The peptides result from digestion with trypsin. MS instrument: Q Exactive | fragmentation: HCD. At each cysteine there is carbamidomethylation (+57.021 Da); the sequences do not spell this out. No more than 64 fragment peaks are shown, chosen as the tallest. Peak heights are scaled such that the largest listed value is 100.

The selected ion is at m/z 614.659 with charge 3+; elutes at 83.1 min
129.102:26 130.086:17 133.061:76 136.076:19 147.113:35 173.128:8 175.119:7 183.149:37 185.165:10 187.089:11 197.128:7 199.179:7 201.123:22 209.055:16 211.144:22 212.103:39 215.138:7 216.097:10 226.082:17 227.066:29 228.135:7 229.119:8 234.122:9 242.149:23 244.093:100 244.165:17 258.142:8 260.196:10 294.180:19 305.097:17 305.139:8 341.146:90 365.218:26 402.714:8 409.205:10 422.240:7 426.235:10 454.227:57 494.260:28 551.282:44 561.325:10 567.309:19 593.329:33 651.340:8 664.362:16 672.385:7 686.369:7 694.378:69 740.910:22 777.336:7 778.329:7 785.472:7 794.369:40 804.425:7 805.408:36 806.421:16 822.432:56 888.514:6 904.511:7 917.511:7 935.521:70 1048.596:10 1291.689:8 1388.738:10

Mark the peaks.
y1 +K (147.113), y2 +F (294.180), y3 +A (365.218), y4 +E (494.260), y5 +V (593.329), y6 +T (694.378), y7 +Q (822.432), y8 +L (935.521), y9 +I (1048.596), y11 +NE (1291.689), y12 +P (1388.738), b2 +DQ (244.093), b3 +P (341.146), b4 +L (454.227), b5 +P (551.282), b7 +NE (794.369), y1-H2O (129.102), y1-NH3 (130.086), y7-H2O (804.425), y7-NH3 (805.408), y7-H2O 2+ (402.714), y8-H2O (917.511), b2-H2O (226.082), b2-NH3 (227.066), b7-NH3 (777.336), a2 (216.097), a4 (426.235), int. TV-CO (173.128), int. PL-CO (183.149), int. TV (201.123), int. PL (211.144), int. PN (212.103), int. VE (229.119), int. LQ (242.149), int. PLPN (422.240), int. PLPNEI (664.362)

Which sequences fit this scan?
DQPLPNEILQTVEAFK [firm, 99%]

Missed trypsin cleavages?
It has none.

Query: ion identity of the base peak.
m/z 244.093, ion b2, the first 2 residues (DQ), charge 1+.

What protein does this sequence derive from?
Nucleoporin p58/p45 (PSYICH_LOCUS12075, A0A9P0D8Z7), residues 333 to 348.